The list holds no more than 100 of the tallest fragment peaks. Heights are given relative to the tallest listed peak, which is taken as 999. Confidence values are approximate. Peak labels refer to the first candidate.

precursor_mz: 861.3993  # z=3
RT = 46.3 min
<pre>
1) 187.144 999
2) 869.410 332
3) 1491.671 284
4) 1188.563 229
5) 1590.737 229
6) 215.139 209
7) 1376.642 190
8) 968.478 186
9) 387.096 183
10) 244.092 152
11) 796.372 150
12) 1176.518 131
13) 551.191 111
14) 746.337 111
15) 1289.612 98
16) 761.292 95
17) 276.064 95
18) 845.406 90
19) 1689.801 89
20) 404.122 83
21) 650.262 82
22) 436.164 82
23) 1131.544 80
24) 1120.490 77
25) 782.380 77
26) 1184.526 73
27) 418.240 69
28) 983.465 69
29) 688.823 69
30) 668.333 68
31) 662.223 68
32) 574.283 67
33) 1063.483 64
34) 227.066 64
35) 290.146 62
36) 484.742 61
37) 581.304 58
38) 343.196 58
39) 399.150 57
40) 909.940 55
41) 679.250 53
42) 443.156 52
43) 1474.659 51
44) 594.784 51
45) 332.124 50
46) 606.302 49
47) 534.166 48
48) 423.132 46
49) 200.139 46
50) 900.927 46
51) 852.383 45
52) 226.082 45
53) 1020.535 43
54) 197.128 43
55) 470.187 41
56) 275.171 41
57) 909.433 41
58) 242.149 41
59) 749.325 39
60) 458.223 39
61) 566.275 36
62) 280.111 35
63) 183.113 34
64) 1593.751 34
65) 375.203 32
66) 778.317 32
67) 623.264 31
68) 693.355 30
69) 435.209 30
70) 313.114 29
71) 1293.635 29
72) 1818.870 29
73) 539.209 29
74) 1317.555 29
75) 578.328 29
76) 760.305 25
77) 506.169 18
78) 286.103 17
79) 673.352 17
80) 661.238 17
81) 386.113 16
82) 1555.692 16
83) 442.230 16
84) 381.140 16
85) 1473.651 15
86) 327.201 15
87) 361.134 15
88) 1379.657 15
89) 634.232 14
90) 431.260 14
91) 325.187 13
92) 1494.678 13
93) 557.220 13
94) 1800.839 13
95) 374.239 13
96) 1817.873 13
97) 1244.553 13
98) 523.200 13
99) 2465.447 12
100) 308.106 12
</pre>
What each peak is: y2 +DR at 290.15, y3 +K at 418.24, y4 +Y at 581.30, y5 +S at 668.33, y6 +N at 782.38, y7 +S at 869.41, y7++ at 435.21, y8 +V at 968.48, y8++ at 484.74, y9 +Y at 1131.54, y9++ at 566.28, y10 +G at 1188.56, y10++ at 594.78, y11 +T at 1289.61, y12 +S at 1376.64, y12++ at 688.82, y13 +D at 1491.67, y13++ at 746.34, y14 +V at 1590.74, y15 +V at 1689.80, y15++ at 845.41, y16 +Q at 1817.87, y16++ at 909.43, y19++ +DC(cam)F at 1120.49, y20++ +Q at 1184.53, b2 +TI at 215.14, b3 +Q at 343.20, b4 +D at 458.22, y7-NH3 at 852.38, y13-H2O at 1473.65, y16-NH3++ at 900.93, b2-H2O at 197.13, b3-H2O at 325.19, a2 at 187.14, int(IQ) at 242.15, int(QD) at 244.09, int(DC(cam)) at 276.06, int(C(cam)F-CO) at 280.11, int(C(cam)F) at 308.11, int(QVV) at 327.20, int(DSTG) at 361.13, int(FQV) at 375.20, int(QDC(cam)) at 404.12, int(DC(cam)F) at 423.13, int(C(cam)FQ) at 436.16, int(QVVD) at 442.23, int(QDC(cam)F) at 551.19, y16++ 13C at 909.94
Top candidate: TIQDC(cam)FQVVDSTGYVSNSYKDR - high, 99%
PTMs: carbamidomethylation on C5 | Chemical formula: C110H168N30O40S | Bond coverage: 18 of 21 | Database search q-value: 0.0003

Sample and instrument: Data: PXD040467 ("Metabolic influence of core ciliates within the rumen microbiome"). The origin of the sample is Bos taurus. Conditions of this sample: material: rumen fluid; extract: SDS lysate, in-gel tryptic digest. The digestion used trypsin. The experiment used Q Exactive HF as its mass spectrometer.